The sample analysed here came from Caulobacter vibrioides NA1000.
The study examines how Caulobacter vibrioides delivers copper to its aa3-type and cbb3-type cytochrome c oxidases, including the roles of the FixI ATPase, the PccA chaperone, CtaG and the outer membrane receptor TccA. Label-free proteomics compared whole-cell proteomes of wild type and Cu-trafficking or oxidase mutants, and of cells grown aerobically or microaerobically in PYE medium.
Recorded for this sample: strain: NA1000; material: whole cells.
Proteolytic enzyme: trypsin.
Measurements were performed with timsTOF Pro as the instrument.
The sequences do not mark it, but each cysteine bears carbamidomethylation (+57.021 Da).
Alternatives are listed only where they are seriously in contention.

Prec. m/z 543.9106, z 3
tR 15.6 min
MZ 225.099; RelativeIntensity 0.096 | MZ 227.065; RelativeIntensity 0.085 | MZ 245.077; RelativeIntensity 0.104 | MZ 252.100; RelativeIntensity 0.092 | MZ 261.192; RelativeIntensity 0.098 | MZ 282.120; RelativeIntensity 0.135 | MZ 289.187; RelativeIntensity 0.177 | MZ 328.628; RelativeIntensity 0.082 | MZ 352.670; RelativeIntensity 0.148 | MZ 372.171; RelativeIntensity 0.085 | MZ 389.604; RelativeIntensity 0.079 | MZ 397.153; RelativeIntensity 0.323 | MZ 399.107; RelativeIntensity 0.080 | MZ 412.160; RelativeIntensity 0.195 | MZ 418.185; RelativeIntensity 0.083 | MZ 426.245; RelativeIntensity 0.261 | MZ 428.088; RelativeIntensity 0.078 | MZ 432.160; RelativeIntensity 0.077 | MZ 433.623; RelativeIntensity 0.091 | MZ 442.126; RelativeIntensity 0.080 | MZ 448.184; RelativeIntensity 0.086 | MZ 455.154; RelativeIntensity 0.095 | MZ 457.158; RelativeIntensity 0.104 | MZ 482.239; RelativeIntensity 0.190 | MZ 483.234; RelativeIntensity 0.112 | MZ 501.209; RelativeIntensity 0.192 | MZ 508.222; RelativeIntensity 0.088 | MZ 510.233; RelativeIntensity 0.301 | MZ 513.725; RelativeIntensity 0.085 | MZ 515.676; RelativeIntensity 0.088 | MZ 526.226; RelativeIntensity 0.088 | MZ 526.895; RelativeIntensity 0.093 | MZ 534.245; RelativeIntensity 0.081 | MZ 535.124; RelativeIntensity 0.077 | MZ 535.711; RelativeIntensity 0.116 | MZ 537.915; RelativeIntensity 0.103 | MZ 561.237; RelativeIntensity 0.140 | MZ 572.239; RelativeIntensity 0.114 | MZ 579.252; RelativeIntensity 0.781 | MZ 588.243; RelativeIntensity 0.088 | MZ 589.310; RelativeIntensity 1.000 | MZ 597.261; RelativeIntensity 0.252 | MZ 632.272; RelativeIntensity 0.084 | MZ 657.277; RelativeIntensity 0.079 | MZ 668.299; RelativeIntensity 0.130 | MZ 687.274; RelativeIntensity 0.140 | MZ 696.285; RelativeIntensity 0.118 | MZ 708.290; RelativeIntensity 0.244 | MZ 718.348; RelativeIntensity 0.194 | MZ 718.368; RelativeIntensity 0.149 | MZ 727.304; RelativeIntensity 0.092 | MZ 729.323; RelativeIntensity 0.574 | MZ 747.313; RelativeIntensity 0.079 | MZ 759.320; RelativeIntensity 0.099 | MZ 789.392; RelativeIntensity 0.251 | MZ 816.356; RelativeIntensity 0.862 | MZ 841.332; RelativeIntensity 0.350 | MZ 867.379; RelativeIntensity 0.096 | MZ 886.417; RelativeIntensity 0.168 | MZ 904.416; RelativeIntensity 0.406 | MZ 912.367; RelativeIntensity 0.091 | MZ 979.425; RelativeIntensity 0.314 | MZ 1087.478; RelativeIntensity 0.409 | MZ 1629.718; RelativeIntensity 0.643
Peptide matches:
1. SHGDLSEN[+0.9840]AEYHAAK | 99%
Mods: deamidation on N8; Chemical formula: C68H100N20O27; Calculated monoisotopic mass: 1628.7067 Da; Precursor error: +2.0 ppm; Intensity explained: 53%; Cleavages seen: 11 of 14; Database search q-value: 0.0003; Protein match: Transcription elongation factor GreA (greA, B8H1V7); Location: 38-52; Protein's organism: Caulobacter vibrioides; Precursor neutral mass: 1628.710 Da; Order not fixed by the main ion series: S1-H2, A13-K15
Marked peaks:
mz,ion
225.099,b2
227.065,int EN[+0.9840]-H2O
245.077,int EN[+0.9840]
282.120,b3
289.187,y3
397.153,b4
412.160,b8-H2O++
426.245,y4
482.239,a5
501.209,int AEYH
508.222,y9-H2O++
510.233,b5
579.252,b6-H2O
589.310,y5
597.261,b6
708.290,b7-H2O
718.348,y6
789.392,y7
841.332,b8
886.417,y8-H2O
904.416,y8
912.367,b9
1629.718,precursor